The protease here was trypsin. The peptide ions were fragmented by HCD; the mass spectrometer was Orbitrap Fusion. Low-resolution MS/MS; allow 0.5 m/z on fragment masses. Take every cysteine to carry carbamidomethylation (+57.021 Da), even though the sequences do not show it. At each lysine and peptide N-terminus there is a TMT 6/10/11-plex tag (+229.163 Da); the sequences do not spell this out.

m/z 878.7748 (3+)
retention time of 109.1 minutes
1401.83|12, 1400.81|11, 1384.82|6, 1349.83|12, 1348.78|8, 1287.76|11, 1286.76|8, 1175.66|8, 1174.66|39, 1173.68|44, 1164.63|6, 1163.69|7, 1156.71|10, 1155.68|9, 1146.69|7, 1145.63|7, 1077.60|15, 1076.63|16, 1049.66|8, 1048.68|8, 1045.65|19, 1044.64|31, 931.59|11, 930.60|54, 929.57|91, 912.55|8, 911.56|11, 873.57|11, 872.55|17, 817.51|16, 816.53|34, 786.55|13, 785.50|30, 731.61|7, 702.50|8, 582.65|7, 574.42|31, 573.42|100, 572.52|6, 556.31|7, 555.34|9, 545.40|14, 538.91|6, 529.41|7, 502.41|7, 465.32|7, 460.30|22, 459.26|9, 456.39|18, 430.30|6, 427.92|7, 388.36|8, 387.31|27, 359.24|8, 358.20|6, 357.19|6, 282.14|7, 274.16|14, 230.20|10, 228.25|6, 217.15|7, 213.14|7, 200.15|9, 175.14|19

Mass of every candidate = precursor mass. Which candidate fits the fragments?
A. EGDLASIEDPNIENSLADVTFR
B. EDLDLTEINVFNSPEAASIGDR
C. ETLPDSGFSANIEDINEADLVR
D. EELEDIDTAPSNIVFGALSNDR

The answer is ETLPDSGFSANIEDINEADLVR, option C. Ion matches (b and y): 3 for A, 7 for B, 20 for C and 3 for D.

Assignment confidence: 98%
Interpreted peaks:
175.14  y1
274.16  y2
387.31  y3
502.41  y4
702.50  y6
816.53  y7
1044.64  y9
1173.68  y10
1286.76  y11
1400.81  y12
359.24  b1
460.30  b2
785.50  b5
872.55  b6
1076.63  b8
1163.69  b9
1348.78  b11
731.61  b12 2+
1155.68  y10-H2O
1156.71  y10-NH3
1145.63  b9-H2O
545.40  a3
1048.68  a8
555.34  b3-H2O or y5-H2O
573.42  y5 or b3
911.56  b7-H2O or y8-H2O
929.57  y8 or b7
388.36  y3 M+1
786.55  b5 M+1
817.51  y7 M+1
873.57  b6 M+1
1045.65  y9 M+1
1174.66  y10 M+1
1401.83  y12 M+1